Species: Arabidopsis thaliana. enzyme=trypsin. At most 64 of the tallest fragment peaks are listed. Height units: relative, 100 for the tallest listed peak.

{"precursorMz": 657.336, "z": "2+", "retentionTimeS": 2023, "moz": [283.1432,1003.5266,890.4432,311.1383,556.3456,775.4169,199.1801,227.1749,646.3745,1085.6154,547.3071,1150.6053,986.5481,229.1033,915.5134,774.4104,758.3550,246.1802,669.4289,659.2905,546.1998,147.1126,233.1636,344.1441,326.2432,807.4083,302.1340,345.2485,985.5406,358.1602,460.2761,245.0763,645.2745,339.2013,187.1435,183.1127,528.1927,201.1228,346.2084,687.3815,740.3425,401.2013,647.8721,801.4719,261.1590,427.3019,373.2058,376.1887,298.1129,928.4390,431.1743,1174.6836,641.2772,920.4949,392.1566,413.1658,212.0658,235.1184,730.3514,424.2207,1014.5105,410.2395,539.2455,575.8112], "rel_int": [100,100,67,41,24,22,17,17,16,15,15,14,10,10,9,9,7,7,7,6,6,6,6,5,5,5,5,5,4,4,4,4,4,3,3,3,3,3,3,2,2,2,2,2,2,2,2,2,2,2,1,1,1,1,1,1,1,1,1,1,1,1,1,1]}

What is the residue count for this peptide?
Residue count: 11.

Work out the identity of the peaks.
y1+ (147.1126), y2+ (246.1802), y3+ (345.2485), y4+ (460.2761), y5+ (547.3071), y6+ (646.3745), y7+ (775.4169), y8+ (890.4432), y9+ (1003.5266), y10+ (1150.6053), b2+ (311.1383), b3+ (424.2207), b4+ (539.2455), a2+ (283.1432), int. FL-CO (233.1636), int. DE (245.0763), int. FL (261.1590), int. VSD (302.1340), int. DEV (344.1441), int. LDE (358.1602), int. VSDV (401.2013), int. DEVS (431.1743)

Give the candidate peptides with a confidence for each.
1) YFLDEVSDVVK | 99%
Apparently also in the isolation window: IIVANMLPLQAK, 2+, precursor 655.90. Ions: b2+ (227.1749), b3+ (326.2432), y3+ (346.2084), y5+ (556.3456), y6+ (669.4289), y9+ (985.5406)